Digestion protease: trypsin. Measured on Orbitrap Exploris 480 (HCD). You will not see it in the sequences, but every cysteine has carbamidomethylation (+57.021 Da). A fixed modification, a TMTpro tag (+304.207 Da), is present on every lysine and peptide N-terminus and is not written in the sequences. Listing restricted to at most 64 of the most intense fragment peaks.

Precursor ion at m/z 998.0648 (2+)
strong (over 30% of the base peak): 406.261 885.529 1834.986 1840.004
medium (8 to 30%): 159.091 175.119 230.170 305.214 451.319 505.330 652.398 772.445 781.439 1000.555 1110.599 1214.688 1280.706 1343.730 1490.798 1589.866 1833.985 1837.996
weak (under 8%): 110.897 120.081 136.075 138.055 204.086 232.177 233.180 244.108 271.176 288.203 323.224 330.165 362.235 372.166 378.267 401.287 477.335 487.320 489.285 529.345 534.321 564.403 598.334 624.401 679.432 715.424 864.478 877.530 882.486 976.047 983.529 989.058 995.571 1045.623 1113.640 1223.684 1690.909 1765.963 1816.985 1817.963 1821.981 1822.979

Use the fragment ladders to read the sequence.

Given a precursor m/z of 998.0648 and a charge of 2+, the neutral mass equals 1994.115 Da.

y series, read from the C-terminus, beginning at water plus a proton (19.018):
y1 175.119: +156.101 = R
y2 288.203: +113.084 = L/I
y3 401.287: +113.084 = L/I
y4 529.345: +128.058 = Q
y5 715.424: +186.079 = W
y6 772.445: +57.021 = G
y7 885.529: +113.084 = L/I
y8 1000.555: +115.026 = D
y9 1113.640: +113.085 = L/I
y10 1214.688: +101.048 = T
y11 1343.730: +129.042 = E
y12 1490.798: +147.068 = F
y13 1589.866: +99.068 = V
Remainder from the last y ion to MH+: 405.26 = T with the terminal +304.21

From the N-terminus, the b series, with one proton (1.007) as its origin:
b1 406.261: +405.254 = T with the terminal +304.21
b2 505.330: +99.069 = V
b3 652.398: +147.068 = F
b4 781.439: +129.041 = E
b5 882.486: +101.047 = T
b6 995.571: +113.085 = L/I
b7 1110.599: +115.028 = D
b8 1223.684: +113.085 = L/I
b9 1280.706: +57.022 = G

matched_peptide = TVFETLDIGWQLLR; calculated_mass = 1994.116 Da. Caveat: nothing in these steps tells L from I.

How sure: almost certain
Fragment ions: 120.081 [immonium F]; 159.091 [immonium W]; 175.119 [y1]; 244.108 [int(GW)]; 271.176 [y2-NH3]; 288.203 [y2]; 305.214 [tag ion]; 330.165 [int(TLD)]; 372.166 [int(GWQ)]; 378.267 [a1]; 401.287 [y3]; 406.261 [b1]; 477.335 [a2]; 487.320 [b2-H2O]; 505.330 [b2]; 529.345 [y4]; 624.401 [a3]; 652.398 [b3]; 715.424 [y5]; 772.445 [y6]; 781.439 [b4]; 864.478 [b5-H2O]; 882.486 [b5]; 885.529 [y7]; 983.529 [y8-NH3]; 989.058 [precursor-H2O^2]; 995.571 [b6]; 1000.555 [y8]; 1110.599 [b7]; 1113.640 [y9]; 1214.688 [y10]; 1223.684 [b8]; 1280.706 [b9]; 1343.730 [y11]; 1490.798 [y12]; 1589.866 [y13]; 1690.909 [b12-NH3]